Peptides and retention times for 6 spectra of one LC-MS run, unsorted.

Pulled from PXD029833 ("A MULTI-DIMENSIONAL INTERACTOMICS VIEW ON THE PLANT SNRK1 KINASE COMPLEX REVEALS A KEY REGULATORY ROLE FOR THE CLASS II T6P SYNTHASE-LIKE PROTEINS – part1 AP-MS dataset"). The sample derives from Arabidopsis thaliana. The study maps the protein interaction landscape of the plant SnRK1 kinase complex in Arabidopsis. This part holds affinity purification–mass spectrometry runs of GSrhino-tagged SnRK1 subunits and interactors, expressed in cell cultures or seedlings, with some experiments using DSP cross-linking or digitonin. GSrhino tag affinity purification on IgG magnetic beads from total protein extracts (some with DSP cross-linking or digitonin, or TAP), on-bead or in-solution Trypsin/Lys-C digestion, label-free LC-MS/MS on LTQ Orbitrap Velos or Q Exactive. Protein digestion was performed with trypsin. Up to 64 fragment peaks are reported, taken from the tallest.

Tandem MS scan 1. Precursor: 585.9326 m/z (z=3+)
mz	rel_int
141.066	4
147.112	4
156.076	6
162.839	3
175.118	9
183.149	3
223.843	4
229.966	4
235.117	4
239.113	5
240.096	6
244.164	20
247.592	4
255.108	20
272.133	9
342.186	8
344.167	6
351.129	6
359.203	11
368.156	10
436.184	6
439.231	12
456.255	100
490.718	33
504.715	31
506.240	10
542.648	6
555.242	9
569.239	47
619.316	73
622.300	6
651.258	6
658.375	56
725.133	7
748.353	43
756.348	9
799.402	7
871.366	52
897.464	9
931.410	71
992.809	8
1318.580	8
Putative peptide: DRPHYSDHEYPPSR
Match confidence: confident
Alternatives: none
Explained peaks:
- 456.255: y(4)
- 619.316: y(5)
- 871.366: b(7)
- 569.239: b(9)++
- 748.353: y(6)
- 504.715: b(8)++
- 255.108: b(2)-NH3
- 439.231: y(4)-NH3
- 359.203: y(3)
- 506.240: b(4)
- 175.118: y(1)
- 756.348: b(6)
- 272.133: b(2)
- 436.184: b(7)++
- 235.117: internal-PH
tR = 29.5 min

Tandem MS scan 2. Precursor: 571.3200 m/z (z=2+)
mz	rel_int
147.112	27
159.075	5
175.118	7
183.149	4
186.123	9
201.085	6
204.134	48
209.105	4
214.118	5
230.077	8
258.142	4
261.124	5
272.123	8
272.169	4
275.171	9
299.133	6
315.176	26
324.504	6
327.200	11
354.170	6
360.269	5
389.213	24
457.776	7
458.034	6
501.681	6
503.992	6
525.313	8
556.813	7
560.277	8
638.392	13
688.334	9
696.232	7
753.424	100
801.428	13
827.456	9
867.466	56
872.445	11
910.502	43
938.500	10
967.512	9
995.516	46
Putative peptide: ASRPLLDNAGK
Match confidence: confident
Alternatives: none
Explained peaks:
- 753.424: b(7)
- 867.466: b(8)
- 204.134: y(2)
- 995.516: b(10)
- 910.502: a(9)
- 147.112: y(1)
- 315.176: b(3)
- 389.213: y(4)
- 638.392: b(6)
- 938.500: b(9)
- 827.456: y(8)
- 275.171: y(3)
- 186.123: y(2)-H2O
- 230.077: internal-DN
- 525.313: b(5)
- 159.075: b(2)
- 258.142: y(3)-NH3
tR = 30.9 min

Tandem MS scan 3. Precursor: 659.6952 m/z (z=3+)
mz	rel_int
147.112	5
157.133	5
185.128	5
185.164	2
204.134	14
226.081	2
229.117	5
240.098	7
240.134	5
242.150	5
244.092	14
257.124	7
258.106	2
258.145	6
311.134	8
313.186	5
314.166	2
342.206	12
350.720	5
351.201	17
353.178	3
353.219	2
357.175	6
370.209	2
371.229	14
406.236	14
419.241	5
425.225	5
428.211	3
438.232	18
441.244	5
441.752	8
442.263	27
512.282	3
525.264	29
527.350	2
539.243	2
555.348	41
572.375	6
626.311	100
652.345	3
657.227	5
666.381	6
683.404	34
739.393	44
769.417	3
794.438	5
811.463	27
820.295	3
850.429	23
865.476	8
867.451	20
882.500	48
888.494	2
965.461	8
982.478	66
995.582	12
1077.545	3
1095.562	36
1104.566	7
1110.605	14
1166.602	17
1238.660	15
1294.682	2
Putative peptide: KEIALQQALDQITSSFGK
Match confidence: confident
Alternatives: none
Explained peaks:
- 626.311: y(6)
- 982.478: y(9)
- 882.500: b(8)
- 739.393: y(7)
- 555.348: b(5)
- 1095.562: y(10)
- 683.404: b(6)
- 525.264: y(5)
- 811.463: b(7)
- 442.263: b(4)
- 850.429: y(8)-NH3
- 867.451: y(8)
- 438.232: y(4)
- 351.201: y(3)
- 1166.602: y(11)
- 1238.660: b(11)
- 371.229: b(3)
- 1110.605: b(10)
- 204.134: y(2)
- 406.236: b(7)++
- 244.092: internal-DQ
- 342.206: b(6)++
- 995.582: b(9)
- 865.476: b(8)-NH3
- 441.752: b(8)++
- 965.461: y(9)-NH3
- 257.124: internal-QQ
- 357.175: internal-LDQ
- 666.381: b(6)-NH3
- 258.145: b(2)
- 185.128: internal-IA
- 794.438: b(7)-NH3
- 147.112: y(1)
- 425.225: y(8)-H2O++
- 313.186: internal-ALQ
- 441.244: internal-ALQQ
- 157.133: internal-IA-CO
- 242.150: internal-LQ
- 240.134: b(2)-H2O
- 229.117: internal-LD
- 1077.545: y(10)-H2O
- 428.211: internal-QALD
- 527.350: a(5)
- 370.209: internal-LQQ
- 353.219: b(3)-H2O
tR = 44.6 min

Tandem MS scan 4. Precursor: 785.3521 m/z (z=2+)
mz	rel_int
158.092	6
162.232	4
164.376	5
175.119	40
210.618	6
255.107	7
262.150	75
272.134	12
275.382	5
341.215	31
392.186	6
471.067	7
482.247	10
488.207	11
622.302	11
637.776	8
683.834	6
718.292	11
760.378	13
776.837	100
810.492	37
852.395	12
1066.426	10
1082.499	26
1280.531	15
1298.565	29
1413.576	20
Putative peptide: RDSETESSSSLESR
Match confidence: confident
Alternatives: none
Explained peaks:
- 776.837: precursor-NH3++
- 262.150: y(2)
- 175.119: y(1)
- 1298.565: y(12)
- 1082.499: y(10)
- 1413.576: y(13)
- 852.395: y(8)
- 272.134: b(2)
- 718.292: b(6)
- 488.207: b(4)
- 1066.426: b(10)
- 255.107: b(2)-NH3
- 158.092: y(1)-NH3
tR = 28.0 min

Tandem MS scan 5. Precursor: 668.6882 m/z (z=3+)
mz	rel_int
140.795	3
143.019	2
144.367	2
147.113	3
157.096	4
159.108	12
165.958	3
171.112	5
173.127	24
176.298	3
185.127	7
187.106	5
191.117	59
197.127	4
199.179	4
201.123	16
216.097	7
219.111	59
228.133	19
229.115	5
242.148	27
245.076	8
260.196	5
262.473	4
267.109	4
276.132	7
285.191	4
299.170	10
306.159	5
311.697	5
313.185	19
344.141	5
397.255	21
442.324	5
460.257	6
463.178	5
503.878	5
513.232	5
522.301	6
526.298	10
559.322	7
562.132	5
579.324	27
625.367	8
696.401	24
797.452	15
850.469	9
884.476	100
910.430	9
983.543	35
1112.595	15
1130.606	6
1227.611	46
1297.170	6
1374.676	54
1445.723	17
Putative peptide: FAVGALAFDEVSTAVEHLK
Match confidence: confident
Alternatives: none
Explained peaks:
- 884.476: y(8)
- 219.111: b(2)
- 191.117: a(2)
- 1374.676: y(12)
- 1227.611: y(11)
- 983.543: y(9)
- 242.148: internal-GAL
- 696.401: y(6)
- 397.255: y(3)
- 228.133: internal-AVG
- 313.185: y(5)++
- 1445.723: y(13)
- 797.452: y(7)
- 1112.595: y(10)
- 526.298: y(4)
- 299.170: internal-AVGA
- 625.367: y(5)
- 245.076: internal-DE
- 185.127: internal-AL
- 559.322: b(6)
- 187.106: internal-VS
- 260.196: y(2)
- 171.112: internal-AV
- 463.178: internal-AFDE
- 267.109: internal-EH
- 157.096: internal-VG
- 147.113: y(1)
tR = 45.3 min

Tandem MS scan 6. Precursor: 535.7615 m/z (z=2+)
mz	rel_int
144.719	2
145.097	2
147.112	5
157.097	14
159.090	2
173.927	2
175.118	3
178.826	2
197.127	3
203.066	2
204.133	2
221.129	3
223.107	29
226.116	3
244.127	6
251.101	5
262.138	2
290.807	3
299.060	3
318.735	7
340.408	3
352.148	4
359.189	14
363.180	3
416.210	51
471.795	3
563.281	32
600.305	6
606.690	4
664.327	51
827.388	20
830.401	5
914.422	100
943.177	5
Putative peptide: GVSYTFGPDK
Match confidence: confident
Alternatives: none
Explained peaks:
- 914.422: y(8)
- 664.327: y(6)
- 416.210: y(4)
- 563.281: y(5)
- 223.107: internal-SY-CO
- 827.388: y(7)
- 359.189: y(3)
- 157.097: b(2)
- 244.127: b(3)
- 251.101: internal-SY
- 147.112: y(1)
- 352.148: internal-SYT
- 226.116: b(3)-H2O
- 262.138: y(2)
tR = 37.3 min